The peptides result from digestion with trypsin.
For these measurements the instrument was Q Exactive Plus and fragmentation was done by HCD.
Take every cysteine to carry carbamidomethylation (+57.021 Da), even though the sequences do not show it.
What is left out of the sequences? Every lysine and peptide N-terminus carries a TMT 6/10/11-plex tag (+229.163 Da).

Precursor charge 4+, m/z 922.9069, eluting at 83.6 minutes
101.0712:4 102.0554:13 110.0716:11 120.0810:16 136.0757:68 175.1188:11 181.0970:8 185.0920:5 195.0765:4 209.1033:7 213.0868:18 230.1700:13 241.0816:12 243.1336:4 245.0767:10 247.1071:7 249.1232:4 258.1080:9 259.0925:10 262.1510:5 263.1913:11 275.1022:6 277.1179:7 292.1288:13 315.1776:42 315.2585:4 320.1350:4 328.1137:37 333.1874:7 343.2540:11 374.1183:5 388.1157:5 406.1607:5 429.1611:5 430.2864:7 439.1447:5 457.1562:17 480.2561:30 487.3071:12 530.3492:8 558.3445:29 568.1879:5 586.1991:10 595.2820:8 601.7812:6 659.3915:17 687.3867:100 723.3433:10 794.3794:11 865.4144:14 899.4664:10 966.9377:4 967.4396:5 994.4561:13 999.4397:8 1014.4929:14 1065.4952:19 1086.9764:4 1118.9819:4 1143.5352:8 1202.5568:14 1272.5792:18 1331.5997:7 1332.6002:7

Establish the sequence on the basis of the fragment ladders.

The precursor at m/z 922.9069, charge 4+, has a neutral mass of 3687.598 Da.

y series read C-terminus first; origin at water plus a proton (19.018):
y1 175.1188: +156.1010 = R
y2 262.1510: +87.0322 = S
y3 333.1874: +71.0364 = A
y4 480.2561: +147.0687 = F
y5 595.2820: +115.0259 = D
y6 723.3433: +128.0613 = Q
y7 794.3794: +71.0361 = A
y8 865.4144: +71.0350 = A
y9 994.4561: +129.0417 = E
y10 1065.4952: +71.0391 = A
y11 1202.5568: +137.0616 = H
y12 1331.5997: +129.0429 = E
Going from the last y ion to the whole peptide (MH+): 2357.01 = residues not identified by this step

b series, read from the N-terminus, starting from a proton (1.007):
b1 343.2540: +342.2467 = L/I with the terminal +229.16
b2 430.2864: +87.0324 = S
b3 487.3071: +57.0207 = G
b4 558.3445: +71.0374 = A
b5 687.3867: +129.0422 = E
b7 899.4664: +212.0797 = maybe D + P; order not shown
b8 1014.4929: +115.0265 = D
b9 1143.5352: +129.0423 = E
b10 1272.5792: +129.0440 = E

b 1272.5792 plus y 1331.5997 differs from the neutral mass plus two protons by 1085.43 = residues not identified by this step

Reading, N- to C-terminus: LSGAE{212.0797}DEE{1085.43}EHAEAAQDFASR (unresolved stretches are given as masses). Any L could be I.

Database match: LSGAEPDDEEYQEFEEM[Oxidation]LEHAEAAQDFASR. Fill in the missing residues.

212.0797 Da is PD, whose residues add up to 212.080.
1085.43 Da is YQEFEEM[Oxidation]L, whose residues add up to 1085.438.
The whole peptide comes to 3687.600 Da, against 3687.598 measured.

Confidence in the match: 99%
Labelled peaks:
ion	m/z
imm(Q)	101.0712
imm(E)	102.0554
imm(H)	110.0716
imm(F)	120.0810
imm(Y)	136.0757
y1+	175.1188
internal PD-CO	185.0920
internal HA	209.1033
internal PD	213.0868
cleaved tag	230.1700
internal EE-H2O	241.0816
internal LE	243.1336
internal DE	245.0767
internal EF-CO	249.1232
internal QE	258.1080
internal EE	259.0925
y2+	262.1510
internal EF	277.1179
internal YQ	292.1288
y3-H2O+	315.1776
a1+	315.2585
internal PDD	328.1137
y3+	333.1874
b1+	343.2540
internal DEE	374.1183
internal EFE	406.1607
b2+	430.2864
internal EPDD	457.1562
y4+	480.2561
b3+	487.3071
a4+	530.3492
b4+	558.3445
internal PDDEE	586.1991
y5+	595.2820
y11++	601.7812
a5+	659.3915
b5+	687.3867
y6+	723.3433
y7+	794.3794
y8+	865.4144
b7+	899.4664
y9+	994.4561
b8+	1014.4929
y10+	1065.4952
y19-NH3++	1118.9819
b9+	1143.5352
y11+	1202.5568
b10+	1272.5792
y12+	1331.5997
y12+ iso1	1332.6002